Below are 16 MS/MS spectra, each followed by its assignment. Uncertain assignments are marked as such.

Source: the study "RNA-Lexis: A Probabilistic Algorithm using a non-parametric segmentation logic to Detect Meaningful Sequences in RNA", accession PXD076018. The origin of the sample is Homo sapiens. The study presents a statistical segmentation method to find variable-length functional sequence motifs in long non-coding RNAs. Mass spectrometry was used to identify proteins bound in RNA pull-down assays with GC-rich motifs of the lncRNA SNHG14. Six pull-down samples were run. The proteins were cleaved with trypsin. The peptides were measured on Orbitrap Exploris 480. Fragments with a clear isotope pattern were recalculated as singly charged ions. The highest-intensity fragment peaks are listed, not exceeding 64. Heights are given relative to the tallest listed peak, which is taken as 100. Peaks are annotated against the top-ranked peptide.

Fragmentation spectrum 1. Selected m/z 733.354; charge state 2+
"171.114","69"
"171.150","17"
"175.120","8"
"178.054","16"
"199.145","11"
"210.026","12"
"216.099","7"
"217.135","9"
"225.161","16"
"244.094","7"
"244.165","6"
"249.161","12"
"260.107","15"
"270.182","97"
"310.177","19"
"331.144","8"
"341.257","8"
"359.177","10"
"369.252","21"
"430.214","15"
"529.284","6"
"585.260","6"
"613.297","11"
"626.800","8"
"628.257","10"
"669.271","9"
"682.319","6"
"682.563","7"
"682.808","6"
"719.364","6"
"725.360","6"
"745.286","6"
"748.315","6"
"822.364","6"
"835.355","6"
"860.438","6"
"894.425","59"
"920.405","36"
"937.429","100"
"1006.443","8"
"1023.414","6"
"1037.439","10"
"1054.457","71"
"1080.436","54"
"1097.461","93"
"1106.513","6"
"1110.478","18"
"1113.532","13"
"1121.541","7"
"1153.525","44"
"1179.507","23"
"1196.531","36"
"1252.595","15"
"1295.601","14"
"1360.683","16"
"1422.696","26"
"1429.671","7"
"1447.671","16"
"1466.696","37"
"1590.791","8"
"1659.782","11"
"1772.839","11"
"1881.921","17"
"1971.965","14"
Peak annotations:
y7: 937.429
b3: 270.182
y8: 1097.461
b2: 171.114
y8-NH3: 1080.436
y9: 1196.531
y7-NH3: 920.405
y9-NH3: 1179.507
b4: 369.252
y2: 310.177
int(VV-CO): 171.150
int(VC(cam)): 260.107
y10: 1295.601
int(VV): 199.145
int(VVC(cam)): 359.177
int(PK(carb)DED): 628.257
y5: 669.271
a4: 341.257
y6-H2O: 822.364
b5: 529.284
ID: AVVVC(cam)PK(carb)DEDYK
Certainty: 0.85
Other contenders: AVVVC(cam)PKDEDYK(carb) - 0.05
Cleavages seen: 6 of 11 | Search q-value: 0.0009 | From protein: Heterogeneous nuclear ribonucleoprotein U (HNRNPU, Q00839) | Observed mass: 1464.693 Da | Order not shown by the fragments: A1-V2, P6-K7, D8-D10, Y11-K12

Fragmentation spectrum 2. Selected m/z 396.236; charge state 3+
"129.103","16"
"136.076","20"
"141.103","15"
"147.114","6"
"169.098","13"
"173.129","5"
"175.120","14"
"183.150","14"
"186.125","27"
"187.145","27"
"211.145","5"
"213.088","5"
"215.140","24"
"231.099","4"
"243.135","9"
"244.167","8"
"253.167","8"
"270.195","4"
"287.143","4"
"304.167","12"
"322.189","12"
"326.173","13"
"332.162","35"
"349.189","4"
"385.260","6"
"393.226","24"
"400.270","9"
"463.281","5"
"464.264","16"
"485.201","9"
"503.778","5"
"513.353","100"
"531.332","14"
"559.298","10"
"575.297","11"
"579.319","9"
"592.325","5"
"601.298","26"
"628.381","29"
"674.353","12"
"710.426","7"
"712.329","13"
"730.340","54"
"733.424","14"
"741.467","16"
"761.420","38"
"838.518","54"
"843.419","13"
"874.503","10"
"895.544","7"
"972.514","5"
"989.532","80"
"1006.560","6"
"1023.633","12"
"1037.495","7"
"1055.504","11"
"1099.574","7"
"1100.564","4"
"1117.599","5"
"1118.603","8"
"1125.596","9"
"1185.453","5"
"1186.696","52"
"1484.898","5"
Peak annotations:
y4: 513.353
y7: 838.518
p: 1186.696
b2-NH3: 332.162
y5: 628.381
immonium Y: 136.076
y6: 741.467
y1-H2O: 129.103
int(PLD): 326.173
b5: 674.353
y8: 1023.633
y3: 400.270
y2: 244.167
y1: 147.114
b2: 349.189
ID: YK(cam)PLDLRPK
Certainty: 0.60
Other contenders: (cam)-YKPLDLRPK - 0.15
Observed mass: 1185.686 Da

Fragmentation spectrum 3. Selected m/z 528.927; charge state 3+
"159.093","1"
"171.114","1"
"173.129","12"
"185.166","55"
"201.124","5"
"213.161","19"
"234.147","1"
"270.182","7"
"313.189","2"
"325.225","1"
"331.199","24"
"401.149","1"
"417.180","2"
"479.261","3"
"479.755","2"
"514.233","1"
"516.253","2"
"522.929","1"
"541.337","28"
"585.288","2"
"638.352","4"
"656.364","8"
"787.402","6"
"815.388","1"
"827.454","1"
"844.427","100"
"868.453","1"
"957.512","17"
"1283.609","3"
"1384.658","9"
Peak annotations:
a2: 173.129
y11: 1384.658
b2: 201.124
y10: 1283.609
y9(2+): 585.288
y7: 868.453
p-H2O(3+): 522.929
immonium W: 159.093
ID: SLTNDWEDH(cam)LAVK
Certainty: 0.25
Other contenders: SLTNDWE(cam)DHLAVK - 0.05
Observed mass: 1583.759 Da

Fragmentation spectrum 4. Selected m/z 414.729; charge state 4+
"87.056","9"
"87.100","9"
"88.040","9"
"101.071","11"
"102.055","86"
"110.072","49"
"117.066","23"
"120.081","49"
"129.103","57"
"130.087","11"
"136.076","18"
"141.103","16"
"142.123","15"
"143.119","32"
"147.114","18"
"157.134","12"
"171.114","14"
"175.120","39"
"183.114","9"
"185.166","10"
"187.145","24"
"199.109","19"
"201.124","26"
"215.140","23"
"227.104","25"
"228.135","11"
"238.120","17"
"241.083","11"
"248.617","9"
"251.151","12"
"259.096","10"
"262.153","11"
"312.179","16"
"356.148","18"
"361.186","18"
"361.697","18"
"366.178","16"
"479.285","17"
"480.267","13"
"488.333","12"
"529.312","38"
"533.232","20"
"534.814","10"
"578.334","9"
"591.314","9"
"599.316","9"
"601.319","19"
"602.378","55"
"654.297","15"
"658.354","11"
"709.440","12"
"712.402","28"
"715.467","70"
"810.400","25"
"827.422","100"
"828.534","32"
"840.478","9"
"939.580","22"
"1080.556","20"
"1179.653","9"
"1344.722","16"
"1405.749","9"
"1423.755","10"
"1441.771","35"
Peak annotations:
immonium E: 102.055
y5: 715.467
y4: 602.378
y1: 175.120
y11: 1441.771
a2: 187.145
b2: 215.140
y7-H2O: 939.580
int(PEE): 356.148
y10: 1344.722
y3: 488.333
y8-H2O(2+): 534.814
y11-H2O: 1423.755
immonium N: 87.056
ID: LTPEEEEILNK(cam)KR
Certainty: 0.40
Other contenders: LTPEEEEILNKK(cam)R - 0.35
Observed mass: 1654.887 Da

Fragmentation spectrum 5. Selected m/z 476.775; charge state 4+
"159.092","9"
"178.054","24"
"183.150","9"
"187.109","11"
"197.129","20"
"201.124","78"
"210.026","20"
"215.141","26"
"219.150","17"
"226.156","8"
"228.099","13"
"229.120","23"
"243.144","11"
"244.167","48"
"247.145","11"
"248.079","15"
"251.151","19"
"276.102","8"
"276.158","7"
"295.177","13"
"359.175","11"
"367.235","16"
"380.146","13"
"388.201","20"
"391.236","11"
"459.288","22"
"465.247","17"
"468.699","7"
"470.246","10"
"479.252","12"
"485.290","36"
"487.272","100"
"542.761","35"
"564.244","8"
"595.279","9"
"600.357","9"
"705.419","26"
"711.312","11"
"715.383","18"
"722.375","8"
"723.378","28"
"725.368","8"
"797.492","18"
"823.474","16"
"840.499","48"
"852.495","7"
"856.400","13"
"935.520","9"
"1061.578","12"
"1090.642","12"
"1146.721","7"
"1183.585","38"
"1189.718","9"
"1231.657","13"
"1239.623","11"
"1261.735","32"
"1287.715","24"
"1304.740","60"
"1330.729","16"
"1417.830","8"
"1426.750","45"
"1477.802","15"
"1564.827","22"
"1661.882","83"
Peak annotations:
b4: 487.272
y12: 1304.740
y2: 244.167
y8: 840.499
y12-NH3: 1287.715
b3: 388.201
b6: 715.383
int(DVLH): 465.247
y8-NH3: 823.474
y10: 1090.642
int(QMV): 359.175
b4-NH3: 470.246
y11: 1189.718
b5: 600.357
y2-H2O: 226.156
y13: 1417.830
ID: KQMVIDVLHPGK(carb)ATVPK
Certainty: 0.35
Observed mass: 1903.071 Da

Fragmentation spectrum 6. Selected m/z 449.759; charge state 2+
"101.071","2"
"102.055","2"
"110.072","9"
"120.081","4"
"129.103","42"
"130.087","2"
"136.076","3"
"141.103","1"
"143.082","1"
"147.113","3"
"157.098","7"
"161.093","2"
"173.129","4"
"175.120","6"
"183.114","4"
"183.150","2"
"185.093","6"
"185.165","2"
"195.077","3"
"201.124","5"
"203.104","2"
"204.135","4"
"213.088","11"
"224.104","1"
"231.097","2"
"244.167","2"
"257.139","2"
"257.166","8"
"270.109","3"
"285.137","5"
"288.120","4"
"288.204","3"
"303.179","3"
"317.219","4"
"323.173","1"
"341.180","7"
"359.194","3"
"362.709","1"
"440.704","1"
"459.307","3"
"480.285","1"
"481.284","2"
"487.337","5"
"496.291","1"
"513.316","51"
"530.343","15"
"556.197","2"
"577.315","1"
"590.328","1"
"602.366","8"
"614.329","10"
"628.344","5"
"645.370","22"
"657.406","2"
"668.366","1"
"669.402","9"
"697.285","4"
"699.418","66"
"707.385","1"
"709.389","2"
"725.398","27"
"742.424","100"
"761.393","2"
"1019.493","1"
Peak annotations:
y6: 742.424
y4-NH3: 513.316
a2: 129.103
y6-NH3: 725.398
y5: 645.370
y4: 530.343
int(PD): 213.088
b2: 157.098
int(PD-CO): 185.093
y1: 175.120
y5-NH3: 628.344
y3: 459.307
y2: 288.204
ID: GVPDAK(carb)IR
Certainty: 0.90
Cleavages seen: 6 of 7 | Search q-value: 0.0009 | Observed mass: 897.503 Da | Order not shown by the fragments: G1-V2

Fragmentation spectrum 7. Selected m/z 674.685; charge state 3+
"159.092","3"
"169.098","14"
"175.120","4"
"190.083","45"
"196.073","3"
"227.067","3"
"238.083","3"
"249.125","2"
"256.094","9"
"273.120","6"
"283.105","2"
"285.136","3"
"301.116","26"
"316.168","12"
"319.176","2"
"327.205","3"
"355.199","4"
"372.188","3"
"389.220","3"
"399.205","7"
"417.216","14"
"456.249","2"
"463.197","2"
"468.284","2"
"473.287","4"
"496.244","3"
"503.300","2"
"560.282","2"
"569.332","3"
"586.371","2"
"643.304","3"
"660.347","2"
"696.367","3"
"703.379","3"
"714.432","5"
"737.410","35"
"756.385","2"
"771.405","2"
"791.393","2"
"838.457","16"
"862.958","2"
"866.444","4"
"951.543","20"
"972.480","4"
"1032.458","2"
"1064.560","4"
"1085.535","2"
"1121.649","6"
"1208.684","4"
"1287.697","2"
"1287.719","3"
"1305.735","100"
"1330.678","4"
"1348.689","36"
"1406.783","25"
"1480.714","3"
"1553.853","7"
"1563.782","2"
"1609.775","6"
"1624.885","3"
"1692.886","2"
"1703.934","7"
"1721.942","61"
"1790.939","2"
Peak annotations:
y13: 1305.735
y17: 1721.942
y7: 737.410
b2: 301.116
y14: 1406.783
y9: 951.543
y8: 838.457
int(PA): 169.098
int(PAFT): 417.216
int(PAF): 316.168
y15: 1553.853
y17-H2O: 1703.934
y11: 1121.649
a2: 273.120
int(PSGI): 355.199
y12: 1208.684
y1: 175.120
int(PSGILT): 569.332
y13-H2O: 1287.719
y16: 1624.885
y3: 319.176
int(FT): 249.125
int(PSGIL): 468.284
b2-H2O: 283.105
y5: 503.300
ID: (cam)-DQPAFTPSGILTPHALGSR
Certainty: 0.60
Other contenders: D(cam)QPAFTPSGILTPHALGSR - 0.10
Observed mass: 2021.033 Da

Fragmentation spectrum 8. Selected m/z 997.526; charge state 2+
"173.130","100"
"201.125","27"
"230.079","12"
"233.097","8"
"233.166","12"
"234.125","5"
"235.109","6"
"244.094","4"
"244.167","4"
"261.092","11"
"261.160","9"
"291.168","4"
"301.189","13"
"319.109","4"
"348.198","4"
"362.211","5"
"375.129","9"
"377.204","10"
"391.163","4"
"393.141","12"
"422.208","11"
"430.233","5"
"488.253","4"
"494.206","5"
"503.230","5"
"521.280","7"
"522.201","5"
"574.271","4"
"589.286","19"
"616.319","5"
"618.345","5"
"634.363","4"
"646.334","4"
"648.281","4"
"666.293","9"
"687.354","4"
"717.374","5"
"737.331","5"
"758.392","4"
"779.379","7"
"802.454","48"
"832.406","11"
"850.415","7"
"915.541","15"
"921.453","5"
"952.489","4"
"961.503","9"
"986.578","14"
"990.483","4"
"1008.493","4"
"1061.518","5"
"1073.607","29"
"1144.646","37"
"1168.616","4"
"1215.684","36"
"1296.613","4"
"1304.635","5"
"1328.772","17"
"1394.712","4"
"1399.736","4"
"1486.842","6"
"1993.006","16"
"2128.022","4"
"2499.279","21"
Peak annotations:
y7: 802.454
y11: 1144.646
y12: 1215.684
y10: 1073.607
y13: 1328.772
y8: 915.541
y9: 986.578
y3: 422.208
b8-H2O: 832.406
b6: 666.293
y4: 521.280
b8: 850.415
b7: 779.379
b2: 235.109
y15: 1486.842
b9: 921.453
b11-H2O: 1061.518
b6-H2O: 648.281
y2: 291.168
y5: 634.363
b10: 1008.493
b3: 348.198
int(C(cam)SA): 319.109
b10-H2O: 990.483
ID: YAIC(cam)SALAASALPALVMSK(cam)
Certainty: 0.35
Other contenders: YAIC(cam)SALAASALPALVM(cam)SK - 0.30
Observed mass: 1993.037 Da

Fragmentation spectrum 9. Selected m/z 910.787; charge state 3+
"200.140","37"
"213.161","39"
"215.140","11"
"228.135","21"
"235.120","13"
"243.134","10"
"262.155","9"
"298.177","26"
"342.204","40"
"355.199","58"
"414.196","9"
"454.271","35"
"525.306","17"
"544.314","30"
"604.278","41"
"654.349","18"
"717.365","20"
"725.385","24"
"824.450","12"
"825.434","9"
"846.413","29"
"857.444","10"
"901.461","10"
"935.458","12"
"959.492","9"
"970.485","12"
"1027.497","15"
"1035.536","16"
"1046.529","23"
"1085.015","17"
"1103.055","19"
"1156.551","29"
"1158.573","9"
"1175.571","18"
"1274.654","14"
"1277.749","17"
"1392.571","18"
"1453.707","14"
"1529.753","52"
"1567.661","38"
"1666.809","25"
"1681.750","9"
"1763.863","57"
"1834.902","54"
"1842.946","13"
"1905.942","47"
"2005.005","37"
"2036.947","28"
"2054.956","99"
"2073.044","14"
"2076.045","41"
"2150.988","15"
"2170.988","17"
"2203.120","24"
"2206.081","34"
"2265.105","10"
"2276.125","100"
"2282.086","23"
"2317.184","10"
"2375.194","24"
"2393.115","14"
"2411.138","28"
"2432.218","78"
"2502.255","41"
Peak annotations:
y22: 2432.218
a2: 200.140
y5: 544.314
b2: 228.135
b20-H2O(2+): 1085.015
y19: 2073.044
y21: 2317.184
b4: 414.196
ID: NIADLMTQAGVEELESEN(deam)KIPATQK
Certainty: 0.30
Other contenders: NIADLMTQ(deam)AGVEELESENKIPATQK - 0.10
Observed mass: 2729.339 Da

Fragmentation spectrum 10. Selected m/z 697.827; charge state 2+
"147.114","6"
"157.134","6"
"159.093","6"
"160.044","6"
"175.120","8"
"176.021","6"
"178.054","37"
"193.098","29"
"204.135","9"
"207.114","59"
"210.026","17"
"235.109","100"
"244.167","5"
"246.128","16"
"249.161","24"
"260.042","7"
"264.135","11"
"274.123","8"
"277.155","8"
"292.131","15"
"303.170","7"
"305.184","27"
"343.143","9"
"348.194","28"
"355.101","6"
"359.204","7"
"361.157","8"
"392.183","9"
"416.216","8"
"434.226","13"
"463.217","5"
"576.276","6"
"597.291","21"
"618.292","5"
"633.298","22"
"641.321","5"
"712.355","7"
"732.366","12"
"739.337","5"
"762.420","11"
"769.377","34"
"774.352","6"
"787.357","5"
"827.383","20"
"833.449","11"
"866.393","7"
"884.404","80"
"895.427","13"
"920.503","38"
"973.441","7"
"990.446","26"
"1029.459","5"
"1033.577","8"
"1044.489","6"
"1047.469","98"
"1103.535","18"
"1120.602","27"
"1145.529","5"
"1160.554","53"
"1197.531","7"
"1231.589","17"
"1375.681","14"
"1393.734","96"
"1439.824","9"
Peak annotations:
b2: 235.109
y8: 1047.469
y7: 884.404
a2: 207.114
y9: 1160.554
y6: 769.377
b3: 348.194
y2: 305.184
int(LY-CO): 249.161
y4: 597.291
y10: 1231.589
y3: 434.226
y1: 204.135
int(LYD): 392.183
y3-H2O: 416.216
int(LY): 277.155
y7-H2O: 866.393
y8-H2O: 1029.459
ID: YALYDATYETK(cam)
Certainty: 0.70
Observed mass: 1393.639 Da

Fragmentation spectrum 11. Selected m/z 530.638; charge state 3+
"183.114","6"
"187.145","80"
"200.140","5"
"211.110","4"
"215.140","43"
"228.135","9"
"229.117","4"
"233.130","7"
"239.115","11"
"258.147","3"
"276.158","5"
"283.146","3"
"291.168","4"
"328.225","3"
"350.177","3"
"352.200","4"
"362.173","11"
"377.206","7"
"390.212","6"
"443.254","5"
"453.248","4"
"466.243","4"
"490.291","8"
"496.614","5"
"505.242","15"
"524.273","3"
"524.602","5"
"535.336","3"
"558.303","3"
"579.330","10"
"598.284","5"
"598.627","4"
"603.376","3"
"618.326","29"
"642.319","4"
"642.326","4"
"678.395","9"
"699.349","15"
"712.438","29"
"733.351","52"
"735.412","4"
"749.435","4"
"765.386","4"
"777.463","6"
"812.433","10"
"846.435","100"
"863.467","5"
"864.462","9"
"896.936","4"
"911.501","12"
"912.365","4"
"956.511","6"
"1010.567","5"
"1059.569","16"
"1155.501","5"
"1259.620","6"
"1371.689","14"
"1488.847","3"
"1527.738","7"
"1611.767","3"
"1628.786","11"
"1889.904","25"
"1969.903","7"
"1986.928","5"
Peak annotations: no assignments
ID: no reliable match
Observed mass: 1588.892 Da

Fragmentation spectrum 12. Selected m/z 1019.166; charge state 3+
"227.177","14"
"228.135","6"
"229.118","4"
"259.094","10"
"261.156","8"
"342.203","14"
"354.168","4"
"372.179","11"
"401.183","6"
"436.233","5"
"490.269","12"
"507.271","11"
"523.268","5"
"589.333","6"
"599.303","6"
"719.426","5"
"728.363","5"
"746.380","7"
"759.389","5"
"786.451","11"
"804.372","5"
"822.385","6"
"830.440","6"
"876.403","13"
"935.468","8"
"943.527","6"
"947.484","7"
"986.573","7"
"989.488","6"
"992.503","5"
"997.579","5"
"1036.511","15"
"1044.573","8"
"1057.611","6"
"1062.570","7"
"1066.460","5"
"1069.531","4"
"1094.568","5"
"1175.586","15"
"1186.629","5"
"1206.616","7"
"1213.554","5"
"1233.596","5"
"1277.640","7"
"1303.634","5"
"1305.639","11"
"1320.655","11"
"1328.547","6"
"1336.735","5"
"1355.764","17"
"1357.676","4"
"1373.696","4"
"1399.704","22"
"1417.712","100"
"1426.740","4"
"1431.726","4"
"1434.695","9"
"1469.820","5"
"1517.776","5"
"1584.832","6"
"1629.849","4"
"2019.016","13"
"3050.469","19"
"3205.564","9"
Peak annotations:
y24(2+): 1305.639
b3: 372.179
y3: 261.156
y11: 1206.616
y12: 1277.640
b3-H2O: 354.168
ID: LEEAMQAAVQYQDGLQAVFDWVDIAGGK at M+3
Certainty: 0.55
Other contenders: LNNC(cam)LEM(ox)YRLAQVYGLPDLQEAC(cam)LR - 0.10
Observed mass: 3054.476 Da (M+3 peak)

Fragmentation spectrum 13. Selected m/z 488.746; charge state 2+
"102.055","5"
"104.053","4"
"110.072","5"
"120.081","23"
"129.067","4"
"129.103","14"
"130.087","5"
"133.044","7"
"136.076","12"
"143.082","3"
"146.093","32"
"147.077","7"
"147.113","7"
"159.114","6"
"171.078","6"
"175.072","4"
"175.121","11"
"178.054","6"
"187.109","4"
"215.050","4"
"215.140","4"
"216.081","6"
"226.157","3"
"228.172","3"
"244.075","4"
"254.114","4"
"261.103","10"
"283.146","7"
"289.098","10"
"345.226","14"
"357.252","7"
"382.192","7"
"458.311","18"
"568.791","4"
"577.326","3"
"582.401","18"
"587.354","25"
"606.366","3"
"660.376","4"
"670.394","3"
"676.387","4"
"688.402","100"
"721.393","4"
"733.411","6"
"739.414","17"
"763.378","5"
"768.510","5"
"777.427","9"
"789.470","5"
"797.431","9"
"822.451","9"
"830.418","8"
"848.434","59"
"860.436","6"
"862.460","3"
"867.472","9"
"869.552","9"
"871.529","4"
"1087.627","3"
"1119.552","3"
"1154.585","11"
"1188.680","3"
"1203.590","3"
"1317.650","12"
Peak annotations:
y6: 688.402
y7: 848.434
y5: 587.354
y4: 458.311
y3: 345.226
y1: 175.121
b2: 289.098
a2: 261.103
y7-H2O: 830.418
immonium C(cam): 133.044
immonium E: 102.055
b1: 129.067
y6-H2O: 670.394
ID: (cam)-AC(cam)TELGIR
Certainty: 0.85
Cleavages seen: 6 of 7 | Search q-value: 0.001 | From protein: Pyruvate carboxylase, mitochondrial (PC, P11498) | Observed mass: 975.477 Da | Order not shown by the fragments: G6-I7

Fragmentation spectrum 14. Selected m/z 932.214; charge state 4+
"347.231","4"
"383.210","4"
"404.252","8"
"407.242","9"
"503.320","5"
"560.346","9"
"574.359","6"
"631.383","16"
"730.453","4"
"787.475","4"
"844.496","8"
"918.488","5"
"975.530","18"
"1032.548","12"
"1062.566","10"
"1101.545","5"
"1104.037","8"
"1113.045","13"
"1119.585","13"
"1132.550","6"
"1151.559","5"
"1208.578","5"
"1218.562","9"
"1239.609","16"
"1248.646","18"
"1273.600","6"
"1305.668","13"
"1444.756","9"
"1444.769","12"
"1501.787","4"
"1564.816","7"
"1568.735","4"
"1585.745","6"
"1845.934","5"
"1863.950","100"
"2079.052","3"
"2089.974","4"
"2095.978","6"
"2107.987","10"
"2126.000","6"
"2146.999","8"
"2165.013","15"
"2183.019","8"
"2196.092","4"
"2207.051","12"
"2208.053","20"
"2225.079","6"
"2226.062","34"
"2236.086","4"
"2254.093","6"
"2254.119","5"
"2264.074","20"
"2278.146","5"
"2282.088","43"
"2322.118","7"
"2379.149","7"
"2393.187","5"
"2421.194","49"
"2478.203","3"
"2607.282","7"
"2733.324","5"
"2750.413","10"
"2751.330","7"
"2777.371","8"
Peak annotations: no assignments
ID: unassigned
Observed mass: 3724.827 Da

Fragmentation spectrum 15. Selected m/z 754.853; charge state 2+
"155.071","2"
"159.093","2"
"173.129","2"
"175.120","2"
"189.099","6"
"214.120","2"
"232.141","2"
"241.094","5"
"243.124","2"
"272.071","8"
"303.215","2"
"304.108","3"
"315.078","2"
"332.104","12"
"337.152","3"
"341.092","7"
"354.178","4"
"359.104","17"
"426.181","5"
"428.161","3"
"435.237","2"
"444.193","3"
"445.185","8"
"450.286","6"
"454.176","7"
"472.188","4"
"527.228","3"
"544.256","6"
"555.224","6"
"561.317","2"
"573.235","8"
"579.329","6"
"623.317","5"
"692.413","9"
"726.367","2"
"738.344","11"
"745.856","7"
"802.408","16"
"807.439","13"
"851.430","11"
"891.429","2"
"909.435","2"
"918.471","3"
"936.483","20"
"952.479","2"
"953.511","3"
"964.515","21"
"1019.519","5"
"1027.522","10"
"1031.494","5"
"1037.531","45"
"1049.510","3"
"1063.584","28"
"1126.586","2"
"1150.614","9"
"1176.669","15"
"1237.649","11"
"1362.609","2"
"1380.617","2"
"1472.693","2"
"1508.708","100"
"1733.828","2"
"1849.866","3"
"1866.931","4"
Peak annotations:
p: 1508.708
y8: 1037.531
y7: 936.483
b3: 359.104
y6: 807.439
y10: 1237.649
y5: 692.413
y9: 1150.614
b5: 573.235
b2: 272.071
b3-H2O: 341.092
b4-H2O: 454.176
p-H2O(2+): 745.856
y3: 450.286
b5-H2O: 555.224
y4: 579.329
y8-H2O: 1019.519
b4: 472.188
y7-H2O: 918.471
a4: 444.193
y2: 303.215
b11: 1362.609
y4-H2O: 561.317
ID: C(cam)Q(-nh3)SLTEDLEFRK
Certainty: 0.90
Cleavages seen: 10 of 11 | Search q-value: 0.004 | From protein: Lamin-B1 (LMNB1, P20700) | Observed mass: 1507.691 Da | Order not shown by the fragments: C1-Q2

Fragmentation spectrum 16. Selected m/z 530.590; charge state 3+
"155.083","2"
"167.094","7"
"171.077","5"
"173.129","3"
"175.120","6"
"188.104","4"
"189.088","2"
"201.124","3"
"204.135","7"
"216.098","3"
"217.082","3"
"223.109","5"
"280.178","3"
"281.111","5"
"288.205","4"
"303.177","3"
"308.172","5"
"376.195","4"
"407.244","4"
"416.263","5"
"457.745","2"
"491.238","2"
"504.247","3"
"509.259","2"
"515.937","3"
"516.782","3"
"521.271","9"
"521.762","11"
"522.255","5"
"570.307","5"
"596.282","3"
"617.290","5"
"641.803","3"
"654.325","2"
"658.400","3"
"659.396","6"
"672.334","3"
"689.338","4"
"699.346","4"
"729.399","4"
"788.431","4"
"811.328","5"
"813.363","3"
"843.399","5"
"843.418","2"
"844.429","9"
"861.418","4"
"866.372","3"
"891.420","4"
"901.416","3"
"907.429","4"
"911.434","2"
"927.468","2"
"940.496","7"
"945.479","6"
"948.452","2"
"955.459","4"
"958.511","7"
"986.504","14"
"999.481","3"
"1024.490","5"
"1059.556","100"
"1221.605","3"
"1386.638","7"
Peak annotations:
y2: 204.135
a1: 167.094
b11: 1386.638
b2: 308.172
b4: 570.307
b5: 699.346
y8: 891.420
b3: 407.244
y12-H2O(2+): 689.338
a2: 280.178
y6-NH3: 672.334
y11(2+): 641.803
b7: 901.416
ID: (cam)-HLVYESDQNKDGK
Certainty: 0.35
Other contenders: H(cam)LVYESDQNKDGK - 0.30
Observed mass: 1588.748 Da